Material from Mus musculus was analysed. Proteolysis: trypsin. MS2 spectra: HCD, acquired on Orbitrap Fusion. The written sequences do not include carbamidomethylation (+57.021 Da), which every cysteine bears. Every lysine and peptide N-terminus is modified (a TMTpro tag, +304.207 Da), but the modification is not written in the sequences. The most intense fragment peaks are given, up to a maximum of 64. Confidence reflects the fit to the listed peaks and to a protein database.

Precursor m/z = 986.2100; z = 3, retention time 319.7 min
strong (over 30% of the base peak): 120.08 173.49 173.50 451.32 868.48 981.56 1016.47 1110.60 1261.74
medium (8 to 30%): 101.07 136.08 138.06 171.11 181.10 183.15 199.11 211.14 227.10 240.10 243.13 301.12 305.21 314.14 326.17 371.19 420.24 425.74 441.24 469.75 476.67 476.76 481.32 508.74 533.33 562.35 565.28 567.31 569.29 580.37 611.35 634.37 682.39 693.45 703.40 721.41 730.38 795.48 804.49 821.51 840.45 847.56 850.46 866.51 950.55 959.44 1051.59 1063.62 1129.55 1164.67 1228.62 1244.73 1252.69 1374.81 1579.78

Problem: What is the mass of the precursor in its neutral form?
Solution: Neutral mass = 3 × (m/z − 1.00728) = 2955.608 Da.

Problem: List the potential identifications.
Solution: LDTSFLEQGDVSVPTLEQLEK
Posterior probability: 0.98

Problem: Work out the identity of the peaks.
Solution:
- 101.07: imm Q
- 120.08: imm F
- 171.11: internal PT-CO
- 181.10: internal PT-H2O
- 199.11: internal PT
- 243.13: internal LE
- 301.12: internal QGD
- 305.21: intact tag
- 371.19: internal LEQ
- 441.24: internal PTLE
- 451.32: y1
- 533.33: b2
- 562.35: y2-H2O
- 569.29: internal PTLEQ
- 580.37: y2
- 634.37: b3
- 693.45: y3
- 703.40: b4-H2O
- 721.41: b4
- 804.49: y4-NH3
- 821.51: y4
- 850.46: b5-H2O
- 868.48: b5
- 950.55: y5
- 981.56: b6
- 1110.60: b7
- 1261.74: y8
- 1579.78: b12-NH3

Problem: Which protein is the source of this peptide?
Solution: Mevalonate kinase (Mvk, Q9R008), residues 70 to 90.

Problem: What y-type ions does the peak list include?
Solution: y1, y2, y3, y4, y5 and y8.

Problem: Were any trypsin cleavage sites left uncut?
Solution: No missed cleavages.